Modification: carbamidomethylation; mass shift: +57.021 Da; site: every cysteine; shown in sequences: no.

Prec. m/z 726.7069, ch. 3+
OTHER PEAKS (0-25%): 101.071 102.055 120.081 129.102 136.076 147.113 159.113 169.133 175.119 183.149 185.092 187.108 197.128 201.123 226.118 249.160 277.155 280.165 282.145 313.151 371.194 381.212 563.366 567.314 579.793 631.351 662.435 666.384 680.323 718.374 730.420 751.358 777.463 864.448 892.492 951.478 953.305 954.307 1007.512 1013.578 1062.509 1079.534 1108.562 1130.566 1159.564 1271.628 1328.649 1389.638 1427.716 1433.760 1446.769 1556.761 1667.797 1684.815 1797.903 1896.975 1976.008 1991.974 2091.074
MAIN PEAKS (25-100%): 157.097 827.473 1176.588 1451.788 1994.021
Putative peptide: SPPVLQEVGYTDDDVFIKR
ID confidence: almost certain
Calculated mass: 2177.1004 Da; Mass error: -0.7 ppm; Intensity explained: 40%; Cleavages seen: 16 of 18; Source protein: signal peptidase I (LOC104210606, A0A1U7UYN4); Order not fixed by the main ion series: F16-K18
Annotated peaks: 101.071 = imm. Q, 102.055 = imm. E, 120.081 = imm. F, 136.076 = imm. Y, 157.097 = a2, 175.119 = y1, 185.092 = b2, 282.145 = b3, 371.194 = int. LQE, 381.212 = b4, 563.366 = y4, 567.314 = int. PVLQE, 662.435 = y5, 666.384 = int. PVLQEV, 777.463 = y6, 892.492 = y7, 1007.512 = y8, 1108.562 = y9, 1271.628 = y10, 1328.649 = y11, 1427.716 = y12, 1556.761 = y13, 1667.797 = y14-NH3, 1684.815 = y14, 1797.903 = y15, 1896.975 = y16, 1976.008 = y17-H2O, 1994.021 = y17, 2091.074 = y18

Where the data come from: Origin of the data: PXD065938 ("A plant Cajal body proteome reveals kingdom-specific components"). The sample was sourced from Nicotiana benthamiana. Sample details: material: leaf nuclear fractions and isolated Cajal bodies; extract: fluorescence-activated sorted nuclei and particles, crosslink reversed; method: label-free, Orbitrap Exploris 480, top20 HCD; pooled peak list. The peptides come from proteins digested with trypsin. Fragment m/z values are singly charged equivalents where a charge could be assigned, and as recorded otherwise.